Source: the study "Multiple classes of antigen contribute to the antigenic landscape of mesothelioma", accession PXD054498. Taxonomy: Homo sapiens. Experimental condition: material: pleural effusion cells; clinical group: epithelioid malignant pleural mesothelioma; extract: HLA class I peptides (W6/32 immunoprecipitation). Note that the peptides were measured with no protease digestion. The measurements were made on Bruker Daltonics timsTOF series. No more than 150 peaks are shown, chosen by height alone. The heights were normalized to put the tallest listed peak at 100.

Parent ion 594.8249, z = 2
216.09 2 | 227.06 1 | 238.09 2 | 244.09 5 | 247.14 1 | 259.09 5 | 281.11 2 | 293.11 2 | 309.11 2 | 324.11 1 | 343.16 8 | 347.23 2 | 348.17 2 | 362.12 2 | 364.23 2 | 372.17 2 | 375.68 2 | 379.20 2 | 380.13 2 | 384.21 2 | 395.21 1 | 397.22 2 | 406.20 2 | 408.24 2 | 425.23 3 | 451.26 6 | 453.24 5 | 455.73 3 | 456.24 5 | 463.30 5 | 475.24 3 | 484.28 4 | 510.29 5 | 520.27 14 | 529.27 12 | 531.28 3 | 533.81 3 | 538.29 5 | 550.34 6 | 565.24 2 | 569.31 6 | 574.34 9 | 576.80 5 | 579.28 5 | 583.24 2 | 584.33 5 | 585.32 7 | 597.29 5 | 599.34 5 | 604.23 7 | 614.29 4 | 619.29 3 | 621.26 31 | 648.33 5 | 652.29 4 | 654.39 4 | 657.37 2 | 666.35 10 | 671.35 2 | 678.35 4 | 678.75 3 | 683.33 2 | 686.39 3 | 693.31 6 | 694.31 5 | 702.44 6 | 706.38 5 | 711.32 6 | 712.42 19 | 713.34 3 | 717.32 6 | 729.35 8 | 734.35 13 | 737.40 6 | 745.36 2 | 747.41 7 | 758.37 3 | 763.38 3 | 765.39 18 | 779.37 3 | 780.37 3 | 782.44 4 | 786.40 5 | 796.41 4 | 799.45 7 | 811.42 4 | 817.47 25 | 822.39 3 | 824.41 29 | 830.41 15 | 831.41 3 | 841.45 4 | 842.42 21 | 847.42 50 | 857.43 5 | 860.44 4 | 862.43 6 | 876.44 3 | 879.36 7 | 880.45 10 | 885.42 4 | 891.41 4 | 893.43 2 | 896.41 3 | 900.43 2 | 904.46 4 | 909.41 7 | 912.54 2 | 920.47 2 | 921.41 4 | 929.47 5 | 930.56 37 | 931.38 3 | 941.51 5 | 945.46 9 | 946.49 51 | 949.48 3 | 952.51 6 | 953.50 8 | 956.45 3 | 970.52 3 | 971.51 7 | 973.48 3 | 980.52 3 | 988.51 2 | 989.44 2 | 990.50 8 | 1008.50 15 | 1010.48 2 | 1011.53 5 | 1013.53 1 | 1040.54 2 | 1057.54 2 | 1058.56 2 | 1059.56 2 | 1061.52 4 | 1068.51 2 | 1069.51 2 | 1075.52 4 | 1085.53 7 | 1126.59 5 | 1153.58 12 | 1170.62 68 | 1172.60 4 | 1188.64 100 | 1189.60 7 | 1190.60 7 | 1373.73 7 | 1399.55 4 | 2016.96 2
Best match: EEIDKNLKSL, very strong, 99%
Modified residues: none | Monoisotopic mass: 1187.6398 Da | Bond coverage: 8 of 9 | From protein: Calcineurin-binding protein cabin-1 (CABIN1, Q9Y6J0) | Order taken from the database: none
Ion assignments: y3 347.23, y5 574.34, y6 702.44, y7 817.47, y8 930.56, b2 259.09, b3 372.17, b6 729.35, b7 842.42, b8 970.52, b9 1057.54, b9^2+ 529.27, y7-H2O 799.45, y8-H2O 912.54, b5-H2O 597.29, b6-H2O 711.32, b7-H2O 824.41, b8-H2O 952.51, b8-NH3 953.50, b9-NH3 1040.54, b9-H2O^2+ 520.27, parent 1188.64, b9 isotope 1058.56, b9 2nd isotope 1059.56
Likely interfering peptide: NEVLIHSSQY/2 at m/z 595.29, with b3 343.16, b4 456.24, y5 621.26, b6 706.38, y6 734.35, y7 847.42, b8 880.45, y8 946.49, b9 1008.50